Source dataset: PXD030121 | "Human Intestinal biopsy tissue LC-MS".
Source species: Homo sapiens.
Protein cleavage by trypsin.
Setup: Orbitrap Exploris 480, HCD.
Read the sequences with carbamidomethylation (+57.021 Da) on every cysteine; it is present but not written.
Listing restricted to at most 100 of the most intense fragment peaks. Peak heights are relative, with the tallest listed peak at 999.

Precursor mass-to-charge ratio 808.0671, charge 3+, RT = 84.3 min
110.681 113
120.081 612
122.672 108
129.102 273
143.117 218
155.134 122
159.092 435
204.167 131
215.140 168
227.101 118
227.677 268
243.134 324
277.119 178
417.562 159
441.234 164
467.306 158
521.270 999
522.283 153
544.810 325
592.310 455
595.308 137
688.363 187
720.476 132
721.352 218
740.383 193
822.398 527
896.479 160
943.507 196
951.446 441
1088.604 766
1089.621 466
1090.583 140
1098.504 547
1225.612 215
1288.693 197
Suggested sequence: LEWPLTEVAEGVFETEAPGGYK
Conf.: very likely
Molecular formula: C112H164N24O36
Error: +2.3 ppm
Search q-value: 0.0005
Source protein: Glyoxalase domain-containing protein 4 (GLOD4, Q9HC38)
Taxon: Homo sapiens
Precursor neutral mass: 2421.179 Da
Ions assigned: 120.081 -> F immonium | 129.102 -> y1-H2O | 159.092 -> W immonium | 215.140 -> a2 | 243.134 -> b2 | 277.119 -> int. FE | 441.234 -> int. PLTE | 521.270 -> y5 | 592.310 -> y6 | 721.352 -> y7 | 822.398 -> y8 | 951.446 -> y9 | 1098.504 -> y10 | 1225.612 -> b11